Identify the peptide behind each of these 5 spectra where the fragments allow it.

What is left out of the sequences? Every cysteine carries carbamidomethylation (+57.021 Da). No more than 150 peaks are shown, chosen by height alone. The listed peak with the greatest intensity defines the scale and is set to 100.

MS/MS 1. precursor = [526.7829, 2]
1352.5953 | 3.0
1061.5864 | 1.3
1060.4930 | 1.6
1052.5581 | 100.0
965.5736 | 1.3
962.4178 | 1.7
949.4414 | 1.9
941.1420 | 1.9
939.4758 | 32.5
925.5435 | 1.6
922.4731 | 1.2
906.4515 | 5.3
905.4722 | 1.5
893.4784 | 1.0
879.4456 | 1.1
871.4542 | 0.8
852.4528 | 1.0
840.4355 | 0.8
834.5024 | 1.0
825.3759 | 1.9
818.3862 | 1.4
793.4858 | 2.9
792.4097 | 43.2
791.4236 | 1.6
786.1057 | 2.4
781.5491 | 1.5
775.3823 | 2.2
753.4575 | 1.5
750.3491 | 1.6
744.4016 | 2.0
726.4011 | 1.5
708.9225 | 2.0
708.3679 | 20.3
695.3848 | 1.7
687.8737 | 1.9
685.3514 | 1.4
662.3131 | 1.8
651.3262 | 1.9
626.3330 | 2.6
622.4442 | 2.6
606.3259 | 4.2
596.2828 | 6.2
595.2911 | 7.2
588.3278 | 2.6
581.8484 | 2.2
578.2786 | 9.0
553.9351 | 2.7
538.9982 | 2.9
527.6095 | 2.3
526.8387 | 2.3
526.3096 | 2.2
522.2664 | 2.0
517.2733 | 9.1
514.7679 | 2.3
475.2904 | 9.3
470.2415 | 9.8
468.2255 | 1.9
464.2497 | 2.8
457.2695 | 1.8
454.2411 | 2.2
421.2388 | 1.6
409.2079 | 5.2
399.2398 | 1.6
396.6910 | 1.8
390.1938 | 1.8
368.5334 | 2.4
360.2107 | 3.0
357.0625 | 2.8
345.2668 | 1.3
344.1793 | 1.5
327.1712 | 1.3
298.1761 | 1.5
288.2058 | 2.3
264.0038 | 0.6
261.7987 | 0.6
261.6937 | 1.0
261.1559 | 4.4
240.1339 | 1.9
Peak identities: 1052.5581 p | 792.4097 b5 | 939.4758 y6 | 470.2415 y6²⁺ | 475.2904 b3 | 578.2786 y4 | 906.4515 b6 | 261.1559 b2 | 606.3259 b4 | 588.3278 b4-H2O | 775.3823 b5-NH3
Top hit: IFK(+86.04)MWNK
How sure: high, 90%

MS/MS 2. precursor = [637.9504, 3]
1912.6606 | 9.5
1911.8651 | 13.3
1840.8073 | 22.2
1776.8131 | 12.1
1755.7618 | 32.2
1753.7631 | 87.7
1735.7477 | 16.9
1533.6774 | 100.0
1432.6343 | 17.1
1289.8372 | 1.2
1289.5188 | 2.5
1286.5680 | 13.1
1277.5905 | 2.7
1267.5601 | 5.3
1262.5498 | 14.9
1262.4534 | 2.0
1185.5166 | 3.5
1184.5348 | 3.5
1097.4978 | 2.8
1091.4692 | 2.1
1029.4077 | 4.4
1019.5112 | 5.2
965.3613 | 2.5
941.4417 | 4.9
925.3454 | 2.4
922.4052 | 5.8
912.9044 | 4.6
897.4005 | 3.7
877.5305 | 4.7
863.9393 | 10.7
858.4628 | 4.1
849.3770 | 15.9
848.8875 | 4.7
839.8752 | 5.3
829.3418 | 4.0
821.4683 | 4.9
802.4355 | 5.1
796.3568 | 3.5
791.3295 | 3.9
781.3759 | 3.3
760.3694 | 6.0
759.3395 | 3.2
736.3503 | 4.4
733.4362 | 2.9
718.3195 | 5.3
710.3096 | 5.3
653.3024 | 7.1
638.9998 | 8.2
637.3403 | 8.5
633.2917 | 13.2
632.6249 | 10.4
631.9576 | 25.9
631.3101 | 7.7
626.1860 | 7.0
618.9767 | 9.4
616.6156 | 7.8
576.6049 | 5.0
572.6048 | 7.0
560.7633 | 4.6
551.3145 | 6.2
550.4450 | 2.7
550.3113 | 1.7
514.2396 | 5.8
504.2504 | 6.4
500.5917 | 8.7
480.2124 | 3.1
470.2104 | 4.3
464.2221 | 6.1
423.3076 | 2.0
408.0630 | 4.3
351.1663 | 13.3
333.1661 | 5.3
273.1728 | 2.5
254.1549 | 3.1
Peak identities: 1533.6774 y11 | 1753.7631 y13 | 631.9576 p-H2O³⁺ | 1840.8073 y14 | 1432.6343 y10 | 1735.7477 y13-H2O | 1776.8131 y14-CH4SO | 551.3145 y4-H2O | 1267.5601 y9-H2O | 839.8752 y12-H2O²⁺ | 710.3096 b7-H2O | 848.8875 y12²⁺ | 1184.5348 y8 | 480.2124 b5 | 1097.4978 y7
Top hit: ASGYTFTSYW(+31.99)M(+15.99)HWVK
How sure: moderate, 65%
Other candidates: ASGYTFTSYWM(+15.99)HW(+31.99)VK - very low, 20%
The doubt is over which residue is modified.

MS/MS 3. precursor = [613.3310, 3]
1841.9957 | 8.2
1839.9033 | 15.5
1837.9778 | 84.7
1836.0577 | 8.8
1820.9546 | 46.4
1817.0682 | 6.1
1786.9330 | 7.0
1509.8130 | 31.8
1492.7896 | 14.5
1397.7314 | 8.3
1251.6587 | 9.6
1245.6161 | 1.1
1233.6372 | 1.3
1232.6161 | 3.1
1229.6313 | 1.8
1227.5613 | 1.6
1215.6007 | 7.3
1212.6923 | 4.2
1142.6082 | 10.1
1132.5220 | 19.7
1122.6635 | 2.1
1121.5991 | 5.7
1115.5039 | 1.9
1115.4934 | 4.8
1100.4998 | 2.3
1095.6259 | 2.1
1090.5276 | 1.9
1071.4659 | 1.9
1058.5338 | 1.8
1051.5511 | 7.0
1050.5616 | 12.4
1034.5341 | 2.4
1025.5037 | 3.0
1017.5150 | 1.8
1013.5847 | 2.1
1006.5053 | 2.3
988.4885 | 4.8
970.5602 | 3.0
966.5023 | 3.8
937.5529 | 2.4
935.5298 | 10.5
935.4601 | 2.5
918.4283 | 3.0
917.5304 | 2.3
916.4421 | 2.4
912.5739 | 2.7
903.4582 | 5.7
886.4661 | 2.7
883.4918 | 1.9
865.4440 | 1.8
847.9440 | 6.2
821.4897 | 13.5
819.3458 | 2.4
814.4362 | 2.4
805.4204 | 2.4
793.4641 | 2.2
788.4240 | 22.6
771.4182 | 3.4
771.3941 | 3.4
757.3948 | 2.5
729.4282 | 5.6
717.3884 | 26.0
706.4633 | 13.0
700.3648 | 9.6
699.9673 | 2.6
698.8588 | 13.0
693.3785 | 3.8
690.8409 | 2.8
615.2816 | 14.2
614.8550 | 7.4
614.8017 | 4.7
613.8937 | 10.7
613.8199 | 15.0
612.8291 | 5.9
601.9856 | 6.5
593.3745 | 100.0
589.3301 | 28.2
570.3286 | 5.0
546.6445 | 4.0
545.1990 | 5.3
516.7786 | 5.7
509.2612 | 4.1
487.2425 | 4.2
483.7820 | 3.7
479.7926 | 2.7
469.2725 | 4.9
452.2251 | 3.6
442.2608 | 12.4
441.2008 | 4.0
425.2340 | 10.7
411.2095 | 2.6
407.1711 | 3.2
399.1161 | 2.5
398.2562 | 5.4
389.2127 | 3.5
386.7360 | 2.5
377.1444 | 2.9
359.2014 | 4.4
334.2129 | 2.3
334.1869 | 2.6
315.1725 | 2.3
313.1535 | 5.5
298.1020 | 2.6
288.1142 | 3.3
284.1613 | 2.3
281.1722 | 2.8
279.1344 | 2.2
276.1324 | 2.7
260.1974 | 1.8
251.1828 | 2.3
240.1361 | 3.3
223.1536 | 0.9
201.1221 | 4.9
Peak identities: no assignments
Top hit: no peptide assigned

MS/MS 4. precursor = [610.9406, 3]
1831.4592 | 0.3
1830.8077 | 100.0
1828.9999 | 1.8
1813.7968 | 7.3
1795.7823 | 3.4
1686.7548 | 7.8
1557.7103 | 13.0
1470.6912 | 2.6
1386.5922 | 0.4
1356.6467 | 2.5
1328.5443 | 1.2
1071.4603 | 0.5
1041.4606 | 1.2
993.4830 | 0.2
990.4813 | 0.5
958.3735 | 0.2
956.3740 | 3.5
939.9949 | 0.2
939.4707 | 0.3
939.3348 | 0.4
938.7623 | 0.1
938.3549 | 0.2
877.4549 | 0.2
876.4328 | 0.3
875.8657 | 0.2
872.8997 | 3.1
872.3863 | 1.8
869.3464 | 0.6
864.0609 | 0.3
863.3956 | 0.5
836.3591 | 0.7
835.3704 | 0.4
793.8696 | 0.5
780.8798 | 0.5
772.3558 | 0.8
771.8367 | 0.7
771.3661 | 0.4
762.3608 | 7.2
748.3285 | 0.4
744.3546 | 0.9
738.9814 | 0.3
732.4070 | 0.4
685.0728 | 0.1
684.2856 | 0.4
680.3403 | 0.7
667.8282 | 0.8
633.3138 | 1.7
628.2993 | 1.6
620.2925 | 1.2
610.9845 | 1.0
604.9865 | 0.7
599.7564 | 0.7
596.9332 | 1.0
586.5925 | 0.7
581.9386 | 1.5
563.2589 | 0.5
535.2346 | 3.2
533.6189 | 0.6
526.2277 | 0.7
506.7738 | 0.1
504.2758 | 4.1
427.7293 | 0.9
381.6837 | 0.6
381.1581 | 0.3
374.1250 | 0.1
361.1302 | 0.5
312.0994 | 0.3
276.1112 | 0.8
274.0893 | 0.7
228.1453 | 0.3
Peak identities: 1830.8077 p | 1557.7103 y12 | 1686.7548 y13 | 762.3608 y5 | 504.2758 y3 | 956.3740 b9 | 535.2346 b10²⁺ | 1470.6912 y11 | 1356.6467 y10 | 872.3863 y14²⁺ | 633.3138 y4 | 628.2993 y9²⁺ | 744.3546 y5-H2O | 599.7564 b11²⁺ | 526.2277 b10-H2O²⁺ | 381.6837 y5²⁺ | 990.4813 y7 | 361.1302 b4 | 863.3956 y14-H2O²⁺ | 835.3704 y13-NH3²⁺ | 939.3348 b9-NH3 | 938.3549 b9-H2O
Top hit: SGESNTHQDIEEK(+86.04)DR
How sure: high, 90%

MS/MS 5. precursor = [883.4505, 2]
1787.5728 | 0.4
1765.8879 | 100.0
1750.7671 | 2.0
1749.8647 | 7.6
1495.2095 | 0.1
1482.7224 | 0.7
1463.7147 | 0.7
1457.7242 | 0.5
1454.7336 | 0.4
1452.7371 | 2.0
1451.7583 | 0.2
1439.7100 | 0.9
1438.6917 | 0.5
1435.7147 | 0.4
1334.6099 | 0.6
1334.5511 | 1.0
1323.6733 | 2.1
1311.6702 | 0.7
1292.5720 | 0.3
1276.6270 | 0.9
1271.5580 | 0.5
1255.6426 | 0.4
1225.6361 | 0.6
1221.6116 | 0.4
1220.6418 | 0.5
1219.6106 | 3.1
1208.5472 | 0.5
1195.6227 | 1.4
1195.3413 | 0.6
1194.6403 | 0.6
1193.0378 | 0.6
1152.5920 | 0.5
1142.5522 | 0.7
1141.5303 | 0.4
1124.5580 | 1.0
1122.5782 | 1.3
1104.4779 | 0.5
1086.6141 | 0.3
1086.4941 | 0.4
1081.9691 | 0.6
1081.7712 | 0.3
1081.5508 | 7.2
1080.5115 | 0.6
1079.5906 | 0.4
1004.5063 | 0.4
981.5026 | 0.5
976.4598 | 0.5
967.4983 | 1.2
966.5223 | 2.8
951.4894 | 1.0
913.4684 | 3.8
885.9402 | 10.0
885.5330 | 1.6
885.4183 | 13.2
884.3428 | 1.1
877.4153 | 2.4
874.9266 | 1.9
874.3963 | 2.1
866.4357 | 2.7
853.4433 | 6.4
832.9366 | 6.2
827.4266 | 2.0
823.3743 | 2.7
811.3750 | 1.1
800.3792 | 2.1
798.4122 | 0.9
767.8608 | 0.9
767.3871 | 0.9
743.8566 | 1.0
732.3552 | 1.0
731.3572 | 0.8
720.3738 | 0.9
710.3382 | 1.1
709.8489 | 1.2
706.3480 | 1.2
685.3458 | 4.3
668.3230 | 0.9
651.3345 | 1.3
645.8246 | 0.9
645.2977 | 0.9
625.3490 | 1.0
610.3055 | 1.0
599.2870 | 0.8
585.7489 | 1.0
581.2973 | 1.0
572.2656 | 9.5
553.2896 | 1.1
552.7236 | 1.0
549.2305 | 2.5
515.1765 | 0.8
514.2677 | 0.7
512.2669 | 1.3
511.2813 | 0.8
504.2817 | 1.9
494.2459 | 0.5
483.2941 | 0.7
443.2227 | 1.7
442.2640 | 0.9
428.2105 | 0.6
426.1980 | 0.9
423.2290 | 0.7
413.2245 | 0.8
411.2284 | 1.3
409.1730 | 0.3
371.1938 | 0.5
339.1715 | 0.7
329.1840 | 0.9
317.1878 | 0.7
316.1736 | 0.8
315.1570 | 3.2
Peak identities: 1765.8879 p | 572.2656 b4 | 1081.5508 y9 | 853.4433 y7 | 685.3458 b5 | 913.4684 b7 | 966.5223 y8 | 1323.6733 y11 | 800.3792 b6 | 874.9266 p-NH3²⁺ | 443.2227 b3 | 512.2669 y4 | 411.2284 y3 | 625.3490 y5 | 668.3230 b5-NH3 | 426.1980 b3-NH3 | 1439.7100 b12-NH3 | 1194.6403 y10 | 1438.6917 b12-H2O | 1141.5303 b9 | 1451.7583 y12
Top hit: NK(+72.02)QELDINNITTYK
How sure: high, 85%

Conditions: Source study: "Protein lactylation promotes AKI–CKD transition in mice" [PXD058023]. Material from Mus musculus was analysed. Proteolysis was carried out with trypsin. Acquired on timsTOF Pro. Multiply charged fragments may be listed at their singly charged m/z, since the data were charge-deconvoluted.